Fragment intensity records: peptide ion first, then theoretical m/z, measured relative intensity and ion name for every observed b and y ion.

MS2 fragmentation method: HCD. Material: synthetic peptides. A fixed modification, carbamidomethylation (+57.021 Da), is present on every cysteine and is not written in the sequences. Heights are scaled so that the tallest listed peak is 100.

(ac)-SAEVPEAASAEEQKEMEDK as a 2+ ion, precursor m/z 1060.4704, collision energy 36
Masse 147.113, Int. 4 <y1>
Masse 201.087, Int. 85 <b2>
Masse 262.140, Int. 9 <y2>
Masse 330.130, Int. 100 <b3>
Masse 391.182, Int. 3 <y3>
Masse 429.198, Int. 9 <b4>
Masse 522.223, Int. 7 <y4>
Masse 651.265, Int. 7 <y5>
Masse 697.809, Int. 1 <y12 2+>
Masse 733.327, Int. 3 <y13 2+>
Masse 779.360, Int. 10 <y6>
Masse 846.375, Int. 8 <y15 2+>
Masse 907.419, Int. 5 <y7>
Masse 1036.462, Int. 6 <y8>
Masse 1165.504, Int. 4 <y9>
Masse 1236.541, Int. 4 <y10>
Masse 1323.573, Int. 8 <y11>
Masse 1394.610, Int. 5 <y12>
Masse 1465.647, Int. 5 <y13>
Masse 1594.690, Int. 1 <y14>
Masse 1691.743, Int. 11 <y15>

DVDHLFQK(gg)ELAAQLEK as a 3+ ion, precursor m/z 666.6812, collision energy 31
Masse 147.113, Int. 15 <y1>
Masse 215.103, Int. 8 <b2>
Masse 276.155, Int. 13 <y2>
Masse 330.130, Int. 2 <b3>
Masse 364.174, Int. 1 <b6 2+>
Masse 386.732, Int. 2 <y7 2+>
Masse 389.239, Int. 18 <y3>
Masse 467.188, Int. 22 <b4>
Masse 517.298, Int. 12 <y4>
Masse 549.272, Int. 20 <b8 2+>
Masse 572.322, Int. 16 <y9 2+>
Masse 580.273, Int. 41 <b5>
Masse 588.335, Int. 45 <y5>
Masse 613.794, Int. 17 <b9 2+>
Masse 636.351, Int. 5 <y10 2+>
Masse 659.372, Int. 100 <y6>
Masse 670.336, Int. 9 <b10 2+>
Masse 705.854, Int. 5 <b11 2+>
Masse 709.886, Int. 4 <y11 2+>
Masse 727.341, Int. 43 <b6>
Masse 741.373, Int. 3 <b12 2+>
Masse 766.428, Int. 2 <y12 2+>
Masse 772.456, Int. 72 <y7>
Masse 805.402, Int. 3 <b13 2+>
Masse 834.957, Int. 4 <y13 2+>
Masse 855.400, Int. 53 <b7>
Masse 892.471, Int. 9 <y14 2+>
Masse 901.499, Int. 41 <y8>
Masse 926.465, Int. 1 <b15 2+>
Masse 1097.537, Int. 3 <b8>
Masse 1143.637, Int. 7 <y9>
Masse 1226.580, Int. 4 <b9>

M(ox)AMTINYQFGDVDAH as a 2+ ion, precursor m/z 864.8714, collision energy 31
Masse 156.077, Int. 66 <y1>
Masse 219.080, Int. 100 <b2>
Masse 227.114, Int. 39 <y2>
Masse 342.141, Int. 34 <y3>
Masse 350.120, Int. 68 <b3>
Masse 441.209, Int. 26 <y4>
Masse 451.168, Int. 30 <b4>
Masse 556.236, Int. 8 <y5>
Masse 564.252, Int. 4 <b5>
Masse 613.258, Int. 43 <y6>
Masse 678.295, Int. 3 <b6>
Masse 760.326, Int. 51 <y7>
Masse 841.358, Int. 4 <b7>
Masse 888.385, Int. 16 <y8>
Masse 1051.448, Int. 32 <y9>
Masse 1165.491, Int. 49 <y10>
Masse 1278.575, Int. 17 <y11>
Masse 1379.623, Int. 22 <y12>
Masse 1510.663, Int. 5 <y13>

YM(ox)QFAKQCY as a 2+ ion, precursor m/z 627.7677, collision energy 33
Masse 182.081, Int. 29 <y1>
Masse 311.106, Int. 100 <b2>
Masse 342.112, Int. 58 <y2>
Masse 439.165, Int. 36 <b3>
Masse 470.170, Int. 22 <y3>
Masse 472.718, Int. 1 <y7 2+>
Masse 537.231, Int. 4 <b8 2+>
Masse 546.236, Int. 10 <y8 2+>
Masse 598.265, Int. 58 <y4>
Masse 657.270, Int. 11 <b5>
Masse 669.302, Int. 57 <y5>
Masse 785.365, Int. 4 <b6>
Masse 816.371, Int. 38 <y6>
Masse 913.424, Int. 11 <b7>
Masse 944.429, Int. 22 <y7>
Masse 1073.454, Int. 1 <b8>
Masse 1091.465, Int. 6 <y8>

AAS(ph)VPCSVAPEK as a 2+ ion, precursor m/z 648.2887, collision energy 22
Masse 143.081, Int. 2 <b2>
Masse 147.113, Int. 1 <y1>
Masse 310.080, Int. 4 <b3>
Masse 373.208, Int. 13 <y3>
Masse 444.218, Int. 15 <y8 2+>
Masse 577.252, Int. 1 <y10 2+>
Masse 630.346, Int. 2 <y6>
Masse 790.376, Int. 2 <y7>
Masse 887.429, Int. 100 <y8>
Masse 923.369, Int. 1 <b9>
Masse 986.498, Int. 3 <y9>
Masse 1153.496, Int. 2 <y10>

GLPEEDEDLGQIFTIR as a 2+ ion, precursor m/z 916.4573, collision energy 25
Masse 175.119, Int. 4 <y1>
Masse 288.203, Int. 2 <y2>
Masse 389.251, Int. 6 <y3>
Masse 526.251, Int. 2 <b5>
Masse 536.319, Int. 8 <y4>
Masse 649.403, Int. 5 <y5>
Masse 777.462, Int. 2 <y6>
Masse 831.404, Int. 100 <y14 2+>
Masse 834.483, Int. 13 <y7>
Masse 885.347, Int. 2 <b8>
Masse 947.567, Int. 4 <y8>
Masse 998.431, Int. 2 <b9>
Masse 1062.594, Int. 4 <y9>
Masse 1191.637, Int. 3 <y10>
Masse 1296.595, Int. 1 <b12>
Masse 1306.664, Int. 4 <y11>
Masse 1435.706, Int. 4 <y12>
Masse 1564.749, Int. 1 <y13>
Masse 1661.802, Int. 1 <y14>

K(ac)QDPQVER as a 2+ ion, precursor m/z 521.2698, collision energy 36
Masse 175.119, Int. 9 <y1>
Masse 299.171, Int. 11 <b2>
Masse 304.162, Int. 5 <y2>
Masse 314.674, Int. 2 <y5 2+>
Masse 403.230, Int. 4 <y3>
Masse 414.198, Int. 9 <b3>
Masse 531.289, Int. 2 <y4>
Masse 628.341, Int. 100 <y5>
Masse 743.368, Int. 20 <y6>
Masse 871.427, Int. 8 <y7>